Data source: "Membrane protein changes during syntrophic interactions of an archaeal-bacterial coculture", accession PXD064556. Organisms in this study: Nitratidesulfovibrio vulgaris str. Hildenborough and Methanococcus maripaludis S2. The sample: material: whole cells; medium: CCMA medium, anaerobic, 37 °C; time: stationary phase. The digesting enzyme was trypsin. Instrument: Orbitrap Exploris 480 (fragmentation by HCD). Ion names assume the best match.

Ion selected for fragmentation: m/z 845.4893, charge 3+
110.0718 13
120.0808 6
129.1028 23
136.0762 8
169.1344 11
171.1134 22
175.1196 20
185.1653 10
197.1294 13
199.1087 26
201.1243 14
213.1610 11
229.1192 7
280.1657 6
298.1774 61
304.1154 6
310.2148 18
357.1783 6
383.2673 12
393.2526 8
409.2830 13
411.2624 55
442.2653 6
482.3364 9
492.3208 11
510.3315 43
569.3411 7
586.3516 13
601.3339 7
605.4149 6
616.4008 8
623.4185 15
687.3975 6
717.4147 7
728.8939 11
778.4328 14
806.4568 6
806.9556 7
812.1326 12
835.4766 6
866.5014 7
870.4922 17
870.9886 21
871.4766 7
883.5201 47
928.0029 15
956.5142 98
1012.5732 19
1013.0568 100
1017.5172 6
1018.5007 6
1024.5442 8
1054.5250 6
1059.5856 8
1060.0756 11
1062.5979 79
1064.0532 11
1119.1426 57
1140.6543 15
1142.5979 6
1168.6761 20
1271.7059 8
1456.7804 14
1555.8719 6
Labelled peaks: {"y(18)^2": 1013.0568, "y(17)^2": 956.5142, "y(19)^2": 1062.5979, "b(3)": 298.1774, "y(20)^2": 1119.1426, "b(4)": 411.2624, "y(7)": 883.5201, "b(5)": 510.3315, "b(2)": 199.1087, "a(2)": 171.1134, "y(15)^2+i": 870.9886, "y(1)": 175.1196, "y(21)^2": 1168.6761, "y(8)": 1012.5732, "internal PVL": 310.2148, "y(15)^2": 870.4922, "y(16)^2": 928.0029, "b(6)": 623.4185, "y(9)": 1140.6543, "internal VT": 201.1243, "y(13)^2": 778.4328, "y(12)": 1456.7804, "y(4)": 586.3516, "internal PVLV": 409.2830, "internal PV": 197.1294, "a(4)": 383.2673, "y(12)^2": 728.8939, "internal VL": 213.1610, "internal PV-CO": 169.1344, "b(5)-H2O": 492.3208, "internal VL-CO": 185.1653, "a(5)": 482.3364, "b(4)-H2O": 393.2526, "y(10)": 1271.7059, "b(9)": 866.5014, "y(5)": 687.3975, "y(7)^2": 442.2653, "b(3)-H2O": 280.1657, "internal LGDA": 357.1783}
Best match: TPVLVLGDAIVGQMKEPVTPWKR 0.90
Mods: none | Elemental formula: C116H192N30O31S | Error: +14.6 ppm | Bonds covered: 17 of 22 | Protein: Pyruvate flavodoxin/ferredoxin oxidoreductase, thiamine diP-binding domain protein (DVU_3349, Q725S5) | Residues: 167-189 | Precursor neutral mass: 2533.446 Da | Order not fixed by the main ion series: T1-P2, G12-Q13, P17-V18, P20-K22